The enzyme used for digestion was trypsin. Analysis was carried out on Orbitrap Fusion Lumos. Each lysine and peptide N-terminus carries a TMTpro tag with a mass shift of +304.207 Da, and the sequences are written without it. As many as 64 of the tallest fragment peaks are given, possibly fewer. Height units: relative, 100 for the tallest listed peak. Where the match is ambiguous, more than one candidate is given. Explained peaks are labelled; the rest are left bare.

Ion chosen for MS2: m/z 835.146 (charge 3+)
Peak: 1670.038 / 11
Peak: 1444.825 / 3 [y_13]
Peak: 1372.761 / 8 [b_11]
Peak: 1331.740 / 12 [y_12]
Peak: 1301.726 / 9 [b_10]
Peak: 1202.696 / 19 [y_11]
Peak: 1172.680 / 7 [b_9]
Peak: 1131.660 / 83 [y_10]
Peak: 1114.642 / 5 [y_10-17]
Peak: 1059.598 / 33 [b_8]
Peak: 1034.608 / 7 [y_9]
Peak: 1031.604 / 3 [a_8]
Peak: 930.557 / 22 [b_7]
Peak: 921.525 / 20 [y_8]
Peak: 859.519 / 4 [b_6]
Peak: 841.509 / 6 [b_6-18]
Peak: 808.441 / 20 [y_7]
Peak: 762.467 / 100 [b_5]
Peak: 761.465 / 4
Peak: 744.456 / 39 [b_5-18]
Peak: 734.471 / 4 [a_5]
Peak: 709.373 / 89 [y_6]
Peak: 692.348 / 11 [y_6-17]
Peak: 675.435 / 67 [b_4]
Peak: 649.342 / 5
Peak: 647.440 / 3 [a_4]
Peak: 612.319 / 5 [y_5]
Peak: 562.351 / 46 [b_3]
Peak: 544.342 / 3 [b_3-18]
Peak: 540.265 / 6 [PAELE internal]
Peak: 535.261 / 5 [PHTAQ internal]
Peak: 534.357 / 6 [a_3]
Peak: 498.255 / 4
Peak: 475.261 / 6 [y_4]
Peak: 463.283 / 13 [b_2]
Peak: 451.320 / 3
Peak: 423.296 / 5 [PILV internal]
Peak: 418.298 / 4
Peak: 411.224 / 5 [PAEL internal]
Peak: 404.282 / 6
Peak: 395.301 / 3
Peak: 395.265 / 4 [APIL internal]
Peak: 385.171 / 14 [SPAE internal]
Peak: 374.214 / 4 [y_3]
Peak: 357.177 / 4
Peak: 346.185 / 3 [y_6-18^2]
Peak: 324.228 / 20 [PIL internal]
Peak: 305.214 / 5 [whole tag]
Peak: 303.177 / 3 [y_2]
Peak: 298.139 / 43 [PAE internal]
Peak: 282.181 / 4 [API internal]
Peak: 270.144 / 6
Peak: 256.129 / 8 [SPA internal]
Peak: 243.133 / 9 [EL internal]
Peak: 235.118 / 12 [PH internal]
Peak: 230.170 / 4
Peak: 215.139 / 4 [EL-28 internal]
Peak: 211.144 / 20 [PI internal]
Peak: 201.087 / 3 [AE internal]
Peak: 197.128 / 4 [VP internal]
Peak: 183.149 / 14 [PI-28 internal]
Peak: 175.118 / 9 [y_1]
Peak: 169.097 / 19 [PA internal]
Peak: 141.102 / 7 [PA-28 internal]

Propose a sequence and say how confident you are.
GTVISPAELEAPILVPHTAQR
Estimated confidence: 0.99